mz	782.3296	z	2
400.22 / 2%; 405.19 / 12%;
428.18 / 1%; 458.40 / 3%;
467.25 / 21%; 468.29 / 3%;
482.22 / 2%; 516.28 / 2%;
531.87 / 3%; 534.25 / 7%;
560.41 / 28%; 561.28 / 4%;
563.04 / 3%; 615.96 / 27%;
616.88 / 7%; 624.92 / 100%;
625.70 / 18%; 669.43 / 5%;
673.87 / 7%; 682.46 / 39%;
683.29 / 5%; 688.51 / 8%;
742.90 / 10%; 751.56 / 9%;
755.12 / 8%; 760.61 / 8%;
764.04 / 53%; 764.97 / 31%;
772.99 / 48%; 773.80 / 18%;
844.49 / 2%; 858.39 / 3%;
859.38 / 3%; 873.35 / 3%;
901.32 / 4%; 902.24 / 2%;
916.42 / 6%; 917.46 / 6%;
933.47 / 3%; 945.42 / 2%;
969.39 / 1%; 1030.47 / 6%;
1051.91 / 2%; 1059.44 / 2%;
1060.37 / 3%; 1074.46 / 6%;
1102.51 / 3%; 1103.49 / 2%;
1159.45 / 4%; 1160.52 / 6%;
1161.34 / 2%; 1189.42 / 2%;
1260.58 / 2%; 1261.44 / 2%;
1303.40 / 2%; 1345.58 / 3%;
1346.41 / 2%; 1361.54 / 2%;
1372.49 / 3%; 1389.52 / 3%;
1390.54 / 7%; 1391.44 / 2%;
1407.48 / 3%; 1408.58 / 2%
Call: AEDEGEGGREETER - 0.99
PTMs: none | Formula: C59H94N20O30 | Precursor error: +0.1 ppm | Explained intensity: 58% | Backbone bonds with an ion: 11 of 13 | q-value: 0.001 | Protein: PAXIP1-associated glutamate-rich protein 1 (PAGR1, Q9BTK6) | Residues: 46-59 | Species: Homo sapiens | Precursor neutral mass: 1562.645 Da | Stretches of unproven order: A1-E2, G8-R9
Fragment assignments: 405.19 is y3, 534.25 is y4, 933.47 is y8, 467.25 is y8^2, 531.87 is y9^2, 560.41 is y10^2, 624.92 is y11^2, 682.46 is y12^2, 688.51 is b7, 901.32 is b9, 1030.47 is b10, 1159.45 is b11, 1260.58 is b12, 1389.52 is b13, 516.28 is y4-H2O, 858.39 is y7-H2O, 859.38 is y7-NH3, 916.42 is y8-NH3, 1102.51 is y10-NH3, 615.96 is y11-H2O^2, 1345.58 is y12-H2O, 1372.49 is b13-NH3, 873.35 is a9, 772.99 is p-H2O^2, 902.24 is b9 iso1, 1103.49 is y10-NH3 iso1, 1261.44 is b12 iso1, 1346.41 is y12-H2O iso1

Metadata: The origin of the sample is Homo sapiens. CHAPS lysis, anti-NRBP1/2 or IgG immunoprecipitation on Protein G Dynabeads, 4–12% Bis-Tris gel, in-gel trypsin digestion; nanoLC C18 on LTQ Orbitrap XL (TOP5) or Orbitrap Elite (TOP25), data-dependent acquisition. Recorded for this sample: strain: MCF-7; material: cells; extract: immunoprecipitate, in-gel trypsin digest. Proteins were subjected to digestion with trypsin. Fragment masses are of low resolution, good to about 0.5 m/z.